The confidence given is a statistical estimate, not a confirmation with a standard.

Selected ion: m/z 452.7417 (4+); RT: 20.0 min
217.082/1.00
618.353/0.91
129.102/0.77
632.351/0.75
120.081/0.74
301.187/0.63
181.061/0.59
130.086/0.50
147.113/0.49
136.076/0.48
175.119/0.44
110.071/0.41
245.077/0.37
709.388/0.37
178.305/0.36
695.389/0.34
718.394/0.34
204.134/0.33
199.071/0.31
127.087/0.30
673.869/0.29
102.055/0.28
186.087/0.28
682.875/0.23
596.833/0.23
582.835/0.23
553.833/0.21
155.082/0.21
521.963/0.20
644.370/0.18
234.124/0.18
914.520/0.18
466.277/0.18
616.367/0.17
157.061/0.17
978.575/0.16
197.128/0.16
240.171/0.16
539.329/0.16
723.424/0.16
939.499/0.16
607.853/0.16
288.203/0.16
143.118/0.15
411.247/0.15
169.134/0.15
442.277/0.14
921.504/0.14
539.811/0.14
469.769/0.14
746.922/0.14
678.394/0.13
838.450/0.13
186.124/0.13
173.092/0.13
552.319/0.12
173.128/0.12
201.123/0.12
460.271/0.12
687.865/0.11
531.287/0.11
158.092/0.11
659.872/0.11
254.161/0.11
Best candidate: DEANFPRPVRPVEPGK
Conf.: very strong, 99%
Mods: none | Calculated mass: 1806.9377 Da | Precursor mass error: +0.0 ppm | Cleavages seen: 8 of 15 | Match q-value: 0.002 | Protein match: ATP synthase subunit b (O3P69_016111, A0AAW0TA60) | Position in protein: 130-145 | Stretches of unproven order: D1-E2, P6-R7, P8-E13
What each peak is: imm E (102.055) | imm F (120.081) | y1-H2O (129.102) | y1-NH3 (130.086) | y1 (147.113) | y2-H2O (186.124) | y2 (204.134) | a2 (217.082) | b2 (245.077) | y3 (301.187) | y11 3+ (411.247) | y12 3+ (460.271) | y14 3+ (521.963) | y11-NH3 2+ (607.853) | y11 2+ (616.367) | PVRPVE internal (678.394) | y13 2+ (746.922) | y15-NH3 2+ (838.450) | y9 (978.575)

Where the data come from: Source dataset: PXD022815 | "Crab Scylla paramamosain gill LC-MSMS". The sample was obtained from Scylla paramamosain. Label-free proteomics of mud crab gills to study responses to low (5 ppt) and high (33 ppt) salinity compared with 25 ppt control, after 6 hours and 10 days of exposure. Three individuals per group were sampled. Cleavage enzyme: trypsin. Fragment spectra were generated by HCD and measured on Orbitrap Fusion Lumos.